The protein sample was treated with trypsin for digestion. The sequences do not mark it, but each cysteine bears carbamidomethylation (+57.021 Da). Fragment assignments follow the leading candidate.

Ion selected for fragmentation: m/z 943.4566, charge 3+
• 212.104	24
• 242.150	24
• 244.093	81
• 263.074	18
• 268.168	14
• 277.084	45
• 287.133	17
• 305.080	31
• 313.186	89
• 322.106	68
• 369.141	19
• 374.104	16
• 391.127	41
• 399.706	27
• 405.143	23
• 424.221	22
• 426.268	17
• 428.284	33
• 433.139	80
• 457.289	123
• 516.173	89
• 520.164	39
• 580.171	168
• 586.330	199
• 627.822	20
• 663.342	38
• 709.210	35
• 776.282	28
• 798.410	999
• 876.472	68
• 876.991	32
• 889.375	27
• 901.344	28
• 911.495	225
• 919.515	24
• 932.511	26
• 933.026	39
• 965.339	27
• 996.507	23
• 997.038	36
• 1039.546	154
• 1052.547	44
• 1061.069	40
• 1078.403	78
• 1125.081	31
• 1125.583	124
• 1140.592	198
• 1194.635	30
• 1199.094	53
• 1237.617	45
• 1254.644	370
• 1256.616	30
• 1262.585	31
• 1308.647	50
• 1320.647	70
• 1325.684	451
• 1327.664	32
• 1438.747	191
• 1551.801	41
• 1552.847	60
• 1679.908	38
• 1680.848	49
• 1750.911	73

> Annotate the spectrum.
y4 457.289
y5 586.330
y7 798.410
y7++ 399.706
y8 911.495
y9 1039.546
y10 1140.592
y11 1254.644
y11++ 627.822
y12 1325.684
y12++ 663.342
y13 1438.747
y15 1679.908
y16 1750.911
y17++ 932.511
y20++ 1125.081
b2 305.080
b3 433.139
b4 580.171
b5 709.210
b7 965.339
b8 1078.403
y11-NH3 1237.617
y12-NH3 1308.647
b3-CH4SO 369.141
b4-CH4SO 516.173
a2 277.084
a3 405.143
internal QL 242.150
internal DQ 244.093
internal ANT 287.133
internal QLA 313.186
internal DQM[Oxidation] 391.127
internal LAQL 426.268

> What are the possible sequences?
#1 [Acetyl]-M[Oxidation]DQM[Oxidation]EQQLAQLLANTQLPDEGPRK (0.99)